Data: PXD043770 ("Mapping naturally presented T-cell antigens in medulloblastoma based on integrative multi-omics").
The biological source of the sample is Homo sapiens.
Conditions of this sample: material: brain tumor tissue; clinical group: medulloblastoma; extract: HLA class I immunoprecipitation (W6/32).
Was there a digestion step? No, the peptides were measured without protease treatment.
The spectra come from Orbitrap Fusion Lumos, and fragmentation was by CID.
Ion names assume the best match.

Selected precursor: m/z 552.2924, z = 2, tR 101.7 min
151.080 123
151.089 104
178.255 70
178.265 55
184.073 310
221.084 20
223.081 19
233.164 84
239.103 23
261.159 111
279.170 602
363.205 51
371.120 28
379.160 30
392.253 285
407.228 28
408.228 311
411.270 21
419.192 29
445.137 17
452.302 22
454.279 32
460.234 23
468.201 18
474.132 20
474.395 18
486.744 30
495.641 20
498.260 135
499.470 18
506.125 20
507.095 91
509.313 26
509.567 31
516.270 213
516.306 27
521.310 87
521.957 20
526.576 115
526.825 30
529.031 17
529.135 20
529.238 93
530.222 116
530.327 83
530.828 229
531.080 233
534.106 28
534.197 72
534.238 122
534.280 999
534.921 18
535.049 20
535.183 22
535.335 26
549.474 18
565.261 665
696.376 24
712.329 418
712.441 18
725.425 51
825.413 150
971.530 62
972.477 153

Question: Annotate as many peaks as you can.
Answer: y(2) = 279.170, y(3) = 392.253, y(6) = 725.425, b(3) = 379.160, b(5) = 565.261, b(6) = 712.329, b(7) = 825.413, b(8) = 972.477, y(2)-H2O = 261.159, y(4)-H2O = 521.310, int(FLF) = 408.228

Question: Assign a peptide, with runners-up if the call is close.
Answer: SYQSVFLFL [0.99]

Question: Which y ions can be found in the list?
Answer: y2, y3 and y6.

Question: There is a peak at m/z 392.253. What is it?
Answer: That's y(3) at m/z 392.253, in other words the last 3 residues (LFL), charge 1+.